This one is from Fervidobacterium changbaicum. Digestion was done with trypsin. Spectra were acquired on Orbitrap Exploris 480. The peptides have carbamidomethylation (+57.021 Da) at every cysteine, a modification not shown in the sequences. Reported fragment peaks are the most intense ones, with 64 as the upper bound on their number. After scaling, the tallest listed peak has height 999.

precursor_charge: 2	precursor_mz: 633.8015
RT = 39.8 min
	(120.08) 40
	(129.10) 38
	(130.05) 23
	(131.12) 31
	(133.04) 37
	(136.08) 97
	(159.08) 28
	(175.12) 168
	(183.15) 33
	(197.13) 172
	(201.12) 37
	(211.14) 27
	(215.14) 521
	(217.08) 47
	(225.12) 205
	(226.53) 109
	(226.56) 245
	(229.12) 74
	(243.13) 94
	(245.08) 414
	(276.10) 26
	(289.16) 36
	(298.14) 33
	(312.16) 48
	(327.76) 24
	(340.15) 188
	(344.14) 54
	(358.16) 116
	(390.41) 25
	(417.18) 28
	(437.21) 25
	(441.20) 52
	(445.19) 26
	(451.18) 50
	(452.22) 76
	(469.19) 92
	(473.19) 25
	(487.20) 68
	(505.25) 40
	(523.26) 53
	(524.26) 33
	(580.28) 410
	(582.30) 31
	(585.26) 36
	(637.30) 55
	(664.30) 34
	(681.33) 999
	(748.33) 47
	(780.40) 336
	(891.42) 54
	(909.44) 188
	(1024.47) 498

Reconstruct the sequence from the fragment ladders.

Precursor (2+) at m/z 633.8015: neutral mass 1265.588 Da.

The y-ion series, read from the C-terminus, with a start of 19.018 (water plus a proton):
y1 175.12: +156.10 = R
y2 289.16: +114.04 = N
y3 452.22: +163.06 = Y
y4 523.26: +71.04 = A
y5 580.28: +57.02 = G
y6 681.33: +101.05 = T
y7 780.40: +99.07 = V
y8 909.44: +129.04 = E
y9 1024.47: +115.03 = D
Subtract the last y ion from the whole peptide (MH+): 242.13 = a mass that would fit E + L/I, or K + N

For the b series, read from the N-terminus and start from a proton (1.007):
b2 243.13: +242.12 = a mass that would fit E + L/I, or K + N
b3 358.16: +115.03 = D
b4 487.20: +129.04 = E

That gives {242.12}DEVTGAYNR; these steps do not settle the rest.

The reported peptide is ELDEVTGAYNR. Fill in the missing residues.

The gap of 242.12 is EL, calculated 242.127.
Whole peptide: calculated 1265.589 Da, measured 1265.588.

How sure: 99%
Explained peaks:
y1 +R	175.12
y2 +N	289.16
y3 +Y	452.22
y4 +A	523.26
y5 +G	580.28
y6 +T	681.33
y7 +V	780.40
y8 +E	909.44
y9 +D	1024.47
b2 +EL	243.13
b3 +D	358.16
b4 +E	487.20
y4-H2O	505.25
y6-NH3	664.30
y8-H2O	891.42
b2-H2O	225.12
b3-H2O	340.15
b4-H2O	469.19
a2	215.14
int(TG)	159.08
int(VT)	201.12
int(DE-CO)	217.08
int(LD)	229.12
int(DE)	245.08
int(DEV)	344.14
int(DEVT)	445.19
imm(Y)	136.08